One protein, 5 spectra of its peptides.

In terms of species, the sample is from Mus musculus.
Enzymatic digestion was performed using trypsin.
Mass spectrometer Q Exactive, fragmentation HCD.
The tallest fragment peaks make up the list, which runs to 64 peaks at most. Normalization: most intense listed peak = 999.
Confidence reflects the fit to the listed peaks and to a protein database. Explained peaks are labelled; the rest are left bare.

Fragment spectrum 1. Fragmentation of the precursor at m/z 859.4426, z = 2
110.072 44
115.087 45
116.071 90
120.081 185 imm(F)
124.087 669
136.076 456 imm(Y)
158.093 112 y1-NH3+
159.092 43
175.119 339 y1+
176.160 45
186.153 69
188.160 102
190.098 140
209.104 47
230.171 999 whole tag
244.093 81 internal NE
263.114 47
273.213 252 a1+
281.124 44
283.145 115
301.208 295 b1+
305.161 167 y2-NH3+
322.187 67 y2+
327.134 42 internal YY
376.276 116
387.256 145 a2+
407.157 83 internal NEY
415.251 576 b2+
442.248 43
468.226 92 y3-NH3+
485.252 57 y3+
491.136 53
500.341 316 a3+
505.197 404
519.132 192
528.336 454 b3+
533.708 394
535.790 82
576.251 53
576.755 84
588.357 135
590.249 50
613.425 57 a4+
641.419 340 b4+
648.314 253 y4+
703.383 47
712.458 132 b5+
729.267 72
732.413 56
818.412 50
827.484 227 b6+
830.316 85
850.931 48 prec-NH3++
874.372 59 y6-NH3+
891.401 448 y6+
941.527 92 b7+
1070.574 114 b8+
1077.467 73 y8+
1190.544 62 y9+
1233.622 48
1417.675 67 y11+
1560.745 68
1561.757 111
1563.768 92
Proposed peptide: [TMT6plex]-ANLLAN[Deamidated]NEYYFR
Certainty: 0.99

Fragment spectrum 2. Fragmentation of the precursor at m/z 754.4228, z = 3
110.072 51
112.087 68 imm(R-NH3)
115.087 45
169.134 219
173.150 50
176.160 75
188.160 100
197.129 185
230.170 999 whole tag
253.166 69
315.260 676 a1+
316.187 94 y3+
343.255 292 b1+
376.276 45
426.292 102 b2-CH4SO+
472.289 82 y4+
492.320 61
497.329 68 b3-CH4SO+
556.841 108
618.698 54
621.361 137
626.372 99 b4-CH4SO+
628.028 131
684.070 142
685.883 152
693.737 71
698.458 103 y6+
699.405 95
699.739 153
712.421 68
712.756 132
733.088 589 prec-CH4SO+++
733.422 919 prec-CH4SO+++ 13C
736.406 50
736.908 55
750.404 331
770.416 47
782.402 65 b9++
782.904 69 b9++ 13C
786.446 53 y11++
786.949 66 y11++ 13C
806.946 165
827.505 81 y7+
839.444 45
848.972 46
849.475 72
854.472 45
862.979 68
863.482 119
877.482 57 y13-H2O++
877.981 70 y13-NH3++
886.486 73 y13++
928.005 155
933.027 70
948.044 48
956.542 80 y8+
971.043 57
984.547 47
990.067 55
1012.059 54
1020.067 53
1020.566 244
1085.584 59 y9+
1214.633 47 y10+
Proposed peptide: [TMT6plex]-IM[Oxidation]AEK[TMT6plex]EEEELLRPVT
Certainty: 0.99

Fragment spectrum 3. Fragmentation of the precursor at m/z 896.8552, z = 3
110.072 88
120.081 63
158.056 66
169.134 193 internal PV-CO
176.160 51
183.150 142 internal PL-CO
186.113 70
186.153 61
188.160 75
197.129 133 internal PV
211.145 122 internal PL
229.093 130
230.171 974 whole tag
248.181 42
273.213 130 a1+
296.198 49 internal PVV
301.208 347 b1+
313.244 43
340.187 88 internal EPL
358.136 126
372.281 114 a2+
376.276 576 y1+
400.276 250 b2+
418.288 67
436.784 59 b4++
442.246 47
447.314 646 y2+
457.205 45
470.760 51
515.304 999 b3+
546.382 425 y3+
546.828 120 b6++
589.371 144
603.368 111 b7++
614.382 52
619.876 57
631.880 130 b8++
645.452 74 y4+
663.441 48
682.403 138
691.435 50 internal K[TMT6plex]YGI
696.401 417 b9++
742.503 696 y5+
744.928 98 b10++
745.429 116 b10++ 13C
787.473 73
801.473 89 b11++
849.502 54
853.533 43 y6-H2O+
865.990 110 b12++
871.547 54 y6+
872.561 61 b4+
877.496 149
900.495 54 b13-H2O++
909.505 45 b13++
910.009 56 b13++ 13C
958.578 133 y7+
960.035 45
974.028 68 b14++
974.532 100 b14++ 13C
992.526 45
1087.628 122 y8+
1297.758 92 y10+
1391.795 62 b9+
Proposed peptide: [TMT6plex]-AVN[Deamidated]K[TMT6plex]YGIGEPLESEPVVAK[TMT6plex]
Certainty: 0.99

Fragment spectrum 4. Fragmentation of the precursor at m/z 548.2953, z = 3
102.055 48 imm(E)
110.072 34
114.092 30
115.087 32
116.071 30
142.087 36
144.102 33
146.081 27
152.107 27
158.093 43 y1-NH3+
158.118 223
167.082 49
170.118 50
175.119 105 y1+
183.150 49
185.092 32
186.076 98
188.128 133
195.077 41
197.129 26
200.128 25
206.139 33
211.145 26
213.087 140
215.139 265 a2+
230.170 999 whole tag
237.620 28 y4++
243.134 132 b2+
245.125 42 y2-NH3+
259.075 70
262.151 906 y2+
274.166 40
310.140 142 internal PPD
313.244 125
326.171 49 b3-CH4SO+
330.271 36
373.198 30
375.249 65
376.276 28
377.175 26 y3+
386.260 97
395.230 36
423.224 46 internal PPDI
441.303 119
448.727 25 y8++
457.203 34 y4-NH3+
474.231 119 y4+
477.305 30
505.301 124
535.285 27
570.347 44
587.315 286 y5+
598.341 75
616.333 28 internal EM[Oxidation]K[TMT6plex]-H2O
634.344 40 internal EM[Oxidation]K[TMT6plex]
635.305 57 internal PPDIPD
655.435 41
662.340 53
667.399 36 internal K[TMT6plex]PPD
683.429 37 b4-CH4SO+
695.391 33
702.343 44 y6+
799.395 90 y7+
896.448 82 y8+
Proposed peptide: LEM[Oxidation]K[TMT6plex]PPDIPDSR
Certainty: 0.99

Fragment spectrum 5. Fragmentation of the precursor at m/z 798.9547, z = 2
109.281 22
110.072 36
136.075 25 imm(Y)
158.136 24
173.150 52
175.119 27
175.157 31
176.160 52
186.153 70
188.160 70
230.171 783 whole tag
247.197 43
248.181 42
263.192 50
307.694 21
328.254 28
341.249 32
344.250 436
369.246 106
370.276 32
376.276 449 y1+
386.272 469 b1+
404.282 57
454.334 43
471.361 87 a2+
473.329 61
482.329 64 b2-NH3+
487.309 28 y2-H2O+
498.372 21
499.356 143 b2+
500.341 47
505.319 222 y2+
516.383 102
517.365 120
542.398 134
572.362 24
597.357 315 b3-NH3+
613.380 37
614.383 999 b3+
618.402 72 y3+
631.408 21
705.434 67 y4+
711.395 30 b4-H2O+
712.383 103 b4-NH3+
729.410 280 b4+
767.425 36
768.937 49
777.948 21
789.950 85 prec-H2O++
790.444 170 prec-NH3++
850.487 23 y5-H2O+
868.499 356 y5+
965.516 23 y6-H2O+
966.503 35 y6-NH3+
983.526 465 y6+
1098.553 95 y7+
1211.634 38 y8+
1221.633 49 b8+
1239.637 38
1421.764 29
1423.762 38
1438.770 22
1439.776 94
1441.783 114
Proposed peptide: [TMT6plex]-RLN[Deamidated]DYSIEK[TMT6plex]
Certainty: 0.99

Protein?
Titin (Ttn, A2ASS6).